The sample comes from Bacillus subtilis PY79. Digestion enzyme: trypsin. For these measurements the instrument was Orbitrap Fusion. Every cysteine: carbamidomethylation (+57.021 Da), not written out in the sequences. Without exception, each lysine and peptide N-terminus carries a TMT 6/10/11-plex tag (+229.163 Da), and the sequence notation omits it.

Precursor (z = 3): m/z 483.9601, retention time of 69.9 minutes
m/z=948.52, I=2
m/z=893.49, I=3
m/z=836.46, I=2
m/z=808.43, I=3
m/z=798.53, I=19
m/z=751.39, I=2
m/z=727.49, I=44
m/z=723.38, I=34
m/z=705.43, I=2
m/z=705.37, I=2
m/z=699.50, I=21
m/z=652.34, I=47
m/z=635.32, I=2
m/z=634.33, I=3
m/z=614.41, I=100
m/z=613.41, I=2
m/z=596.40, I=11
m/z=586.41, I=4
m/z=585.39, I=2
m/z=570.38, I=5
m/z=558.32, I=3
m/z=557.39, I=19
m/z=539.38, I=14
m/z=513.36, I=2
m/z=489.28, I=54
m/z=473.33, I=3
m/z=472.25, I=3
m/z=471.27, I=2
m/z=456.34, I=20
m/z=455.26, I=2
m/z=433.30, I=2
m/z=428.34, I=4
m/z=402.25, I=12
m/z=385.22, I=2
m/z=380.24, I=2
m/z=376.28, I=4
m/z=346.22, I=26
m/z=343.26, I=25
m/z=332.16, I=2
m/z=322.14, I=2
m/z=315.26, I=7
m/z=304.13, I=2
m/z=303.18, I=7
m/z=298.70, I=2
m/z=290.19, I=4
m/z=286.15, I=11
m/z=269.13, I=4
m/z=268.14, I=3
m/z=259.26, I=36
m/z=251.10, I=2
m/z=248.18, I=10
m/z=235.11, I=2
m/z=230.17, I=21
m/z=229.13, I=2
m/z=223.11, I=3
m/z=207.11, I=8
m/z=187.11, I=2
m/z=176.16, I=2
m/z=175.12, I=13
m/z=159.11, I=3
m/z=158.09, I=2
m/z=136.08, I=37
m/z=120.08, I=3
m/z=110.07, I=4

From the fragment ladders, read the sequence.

At charge 3+, a precursor m/z of 483.9601 gives a neutral mass of 1448.858 Da.

y ladder (C-terminus first), start = water + proton (19.018):
y1 175.12: +156.10 = R
y2 303.18: +128.06 = Q
y3 402.25: +99.07 = V
y4 489.28: +87.03 = S
y5 652.34: +163.06 = Y
y6 723.38: +71.04 = A
y7 836.46: +113.08 = L/I
y8 893.49: +57.03 = G
The gap from the last y ion to the whole peptide (MH+) is 556.38, which corresponds to an unread stretch

b series, read from the N-terminus, beginning at a proton (1.007):
b1 343.26: +342.25 = L/I with the terminal +229.16
b2 456.34: +113.08 = L/I
b3 557.39: +101.05 = T
b4 614.41: +57.02 = G
b5 727.49: +113.08 = L/I
b6 798.53: +71.04 = A

The match is the peptide LITGLAYSVQR. Its calculated mass is 1448.855 Da. The mass differences alone cannot distinguish L from I.

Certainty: very high, 99%
Matched peaks: 136.08 immonium Y, 158.09 y_1-NH3, 159.11 int. SV-CO, 175.12 y_1, 187.11 int. SV, 207.11 int. AY-CO, 223.11 int. YS-CO, 230.17 whole tag, 235.11 int. AY, 251.10 int. YS, 286.15 y_2-NH3, 303.18 y_2, 304.13 int. AYS-H2O, 315.26 a_1, 322.14 int. AYS, 343.26 b_1, 385.22 y_3-NH3, 402.25 y_3, 428.34 a_2, 456.34 b_2, 471.27 y_4-H2O, 472.25 y_4-NH3, 489.28 y_4, 539.38 b_3-H2O, 557.39 b_3, 586.41 a_4, 596.40 b_4-H2O, 614.41 b_4, 634.33 y_5-H2O, 635.32 y_5-NH3, 652.34 y_5, 699.50 a_5, 705.37 y_6-H2O, 723.38 y_6, 727.49 b_5, 798.53 b_6, 836.46 y_7, 893.49 y_8